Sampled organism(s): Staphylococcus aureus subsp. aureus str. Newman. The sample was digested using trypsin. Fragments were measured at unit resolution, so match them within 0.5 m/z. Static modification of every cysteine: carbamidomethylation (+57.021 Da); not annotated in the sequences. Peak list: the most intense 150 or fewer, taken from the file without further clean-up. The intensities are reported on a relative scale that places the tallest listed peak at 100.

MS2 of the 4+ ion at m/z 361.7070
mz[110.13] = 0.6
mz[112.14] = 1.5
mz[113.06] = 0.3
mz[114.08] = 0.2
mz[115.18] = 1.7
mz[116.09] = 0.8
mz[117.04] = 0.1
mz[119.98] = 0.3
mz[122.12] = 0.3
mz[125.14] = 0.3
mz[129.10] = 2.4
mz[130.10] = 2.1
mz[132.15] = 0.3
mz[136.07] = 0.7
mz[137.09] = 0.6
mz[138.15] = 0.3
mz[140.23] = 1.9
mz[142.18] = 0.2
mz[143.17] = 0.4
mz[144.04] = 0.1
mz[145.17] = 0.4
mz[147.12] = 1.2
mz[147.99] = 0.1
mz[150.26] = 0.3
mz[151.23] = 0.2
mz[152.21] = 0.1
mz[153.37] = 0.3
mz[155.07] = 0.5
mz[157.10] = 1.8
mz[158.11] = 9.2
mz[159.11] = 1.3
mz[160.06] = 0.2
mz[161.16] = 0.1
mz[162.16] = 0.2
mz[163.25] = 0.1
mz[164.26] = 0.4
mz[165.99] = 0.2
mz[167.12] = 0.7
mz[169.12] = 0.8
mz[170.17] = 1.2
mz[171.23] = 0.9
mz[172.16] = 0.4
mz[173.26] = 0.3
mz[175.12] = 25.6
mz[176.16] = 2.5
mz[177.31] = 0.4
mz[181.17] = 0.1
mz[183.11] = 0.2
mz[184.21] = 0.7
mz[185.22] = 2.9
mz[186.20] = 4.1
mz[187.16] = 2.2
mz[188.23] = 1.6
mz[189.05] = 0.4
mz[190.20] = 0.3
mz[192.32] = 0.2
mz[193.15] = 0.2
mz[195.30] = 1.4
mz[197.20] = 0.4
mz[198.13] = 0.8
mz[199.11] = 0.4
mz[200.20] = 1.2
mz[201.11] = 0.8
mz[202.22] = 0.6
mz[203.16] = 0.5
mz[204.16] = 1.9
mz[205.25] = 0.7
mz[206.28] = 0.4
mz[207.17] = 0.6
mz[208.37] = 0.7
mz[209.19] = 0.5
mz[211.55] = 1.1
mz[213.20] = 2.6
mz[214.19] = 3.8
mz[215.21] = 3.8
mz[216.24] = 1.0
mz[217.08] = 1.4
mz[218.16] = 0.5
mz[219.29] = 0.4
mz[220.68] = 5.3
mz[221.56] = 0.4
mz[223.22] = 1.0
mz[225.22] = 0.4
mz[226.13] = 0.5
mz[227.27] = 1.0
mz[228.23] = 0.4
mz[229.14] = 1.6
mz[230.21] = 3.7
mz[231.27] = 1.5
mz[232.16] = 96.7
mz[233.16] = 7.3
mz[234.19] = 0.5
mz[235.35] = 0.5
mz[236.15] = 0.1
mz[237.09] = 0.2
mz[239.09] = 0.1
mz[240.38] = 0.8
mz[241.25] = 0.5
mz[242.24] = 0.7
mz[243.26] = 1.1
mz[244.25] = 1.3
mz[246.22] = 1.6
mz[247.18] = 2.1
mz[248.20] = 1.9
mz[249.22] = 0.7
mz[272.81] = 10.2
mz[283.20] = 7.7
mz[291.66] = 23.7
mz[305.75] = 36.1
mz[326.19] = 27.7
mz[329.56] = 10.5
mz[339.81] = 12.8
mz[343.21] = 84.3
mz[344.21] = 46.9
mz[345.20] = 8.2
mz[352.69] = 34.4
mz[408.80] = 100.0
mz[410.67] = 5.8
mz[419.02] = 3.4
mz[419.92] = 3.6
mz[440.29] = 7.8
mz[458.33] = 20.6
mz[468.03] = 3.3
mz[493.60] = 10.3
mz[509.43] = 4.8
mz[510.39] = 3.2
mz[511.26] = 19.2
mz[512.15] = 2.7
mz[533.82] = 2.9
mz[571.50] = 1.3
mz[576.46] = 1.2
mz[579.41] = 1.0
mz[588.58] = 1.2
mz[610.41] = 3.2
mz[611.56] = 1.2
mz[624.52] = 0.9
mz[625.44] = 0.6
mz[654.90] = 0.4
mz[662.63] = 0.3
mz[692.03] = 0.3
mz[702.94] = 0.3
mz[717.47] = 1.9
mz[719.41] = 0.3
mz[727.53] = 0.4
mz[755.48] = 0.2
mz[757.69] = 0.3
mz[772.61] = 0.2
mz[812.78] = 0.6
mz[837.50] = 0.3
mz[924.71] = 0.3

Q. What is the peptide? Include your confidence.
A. EKAEAVVEEIKAK
Certainty: 99%

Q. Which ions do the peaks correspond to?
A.
mz,ion
129.10,y1-H2O
272.81,y7^3
305.75,b6-H2O^2 or y8^3
408.80,y7^2
440.29,b4-H2O
458.33,y8^2 or b4
493.60,b9^2 or y9^2
511.26,b5-H2O
610.41,b6-H2O
611.56,b6-H2O iso1